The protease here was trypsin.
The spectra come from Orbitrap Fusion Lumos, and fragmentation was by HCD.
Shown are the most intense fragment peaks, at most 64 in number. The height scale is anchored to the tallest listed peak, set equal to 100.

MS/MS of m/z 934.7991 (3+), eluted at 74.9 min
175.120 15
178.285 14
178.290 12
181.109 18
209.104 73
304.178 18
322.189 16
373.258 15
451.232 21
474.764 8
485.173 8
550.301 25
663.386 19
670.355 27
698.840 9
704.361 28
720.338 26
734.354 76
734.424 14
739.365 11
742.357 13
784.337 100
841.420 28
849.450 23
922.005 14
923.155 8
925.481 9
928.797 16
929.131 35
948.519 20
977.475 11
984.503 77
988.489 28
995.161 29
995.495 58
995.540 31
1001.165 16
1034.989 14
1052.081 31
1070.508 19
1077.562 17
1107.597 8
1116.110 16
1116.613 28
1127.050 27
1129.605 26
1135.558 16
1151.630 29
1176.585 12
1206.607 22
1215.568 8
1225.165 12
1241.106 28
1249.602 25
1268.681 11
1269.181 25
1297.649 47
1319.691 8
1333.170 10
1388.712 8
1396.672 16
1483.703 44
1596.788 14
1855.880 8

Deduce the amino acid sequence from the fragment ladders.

Taking the precursor at m/z 934.7991 with its charge of 3+, we get a neutral mass of 2801.375 Da.

y-ion ladder, read starting at the C-terminus, from H2O plus a proton (19.018):
y1 175.120: +156.102 = R
y3 373.258: +198.138 = perhaps V + V
y(n) 704.361: +331.103 = a gap that this step does not resolve
y(n) 841.420: +137.059 = H
y(n) 988.489: +147.069 = F
y(n) 1135.558: +147.069 = F
y(n) 1249.602: +114.044 = N
y(n) 1396.672: +147.070 = F
y(n) 1483.703: +87.031 = S
y(n) 1596.788: +113.085 = L/I
Gap between the last y ion and the whole peptide (MH+): 1205.59 = a gap that this step does not resolve

b ladder, read from the N-terminal end, beginning with a proton (1.007):
b2 209.104: +208.097 = a gap, perhaps A + H
b3 322.189: +113.085 = L/I
b4 451.232: +129.043 = E
b5 550.301: +99.069 = V
b6 663.386: +113.085 = L/I
b7 734.424: +71.038 = A
b8 849.450: +115.026 = D
b9 948.519: +99.069 = V
b10 1077.562: +129.043 = E
b11 1206.607: +129.045 = E
b12 1319.691: +113.084 = L/I

These singly charged ions give only part of the sequence: (208.097 Da)LEVLADVEELSFNFFH(331.103 Da)(198.138 Da)R. Mass does not tell L from I, so L stands for either.

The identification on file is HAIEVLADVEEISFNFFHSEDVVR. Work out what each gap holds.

HA weighs 208.096, for the gap of 208.097.
SED weighs 331.102, for the gap of 331.103.
VV weighs 198.137, for the gap of 198.138.
The peptide's calculated mass is 2801.366 Da.

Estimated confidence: very high
Annotated peaks:
175.120 → y1
181.109 → a2
209.104 → b2
304.178 → b3-H2O
322.189 → b3
373.258 → y3
451.232 → b4
474.764 → b9++
550.301 → b5
663.386 → b6
698.840 → y11++
704.361 → y6
734.424 → b7
742.357 → y12++
841.420 → y7
849.450 → b8
928.797 → prec-H2O+++
929.131 → prec-NH3+++
948.519 → b9
977.475 → y16++
988.489 → y8
1034.989 → y17++
1070.508 → y18++
1077.562 → b10
1127.050 → y19++
1135.558 → y9
1176.585 → y20++
1206.607 → b11
1215.568 → b21++
1241.106 → y21++
1249.602 → y10
1297.649 → y22++
1319.691 → b12
1333.170 → y23++
1388.712 → b13-H2O
1396.672 → y11
1483.703 → y12
1596.788 → y13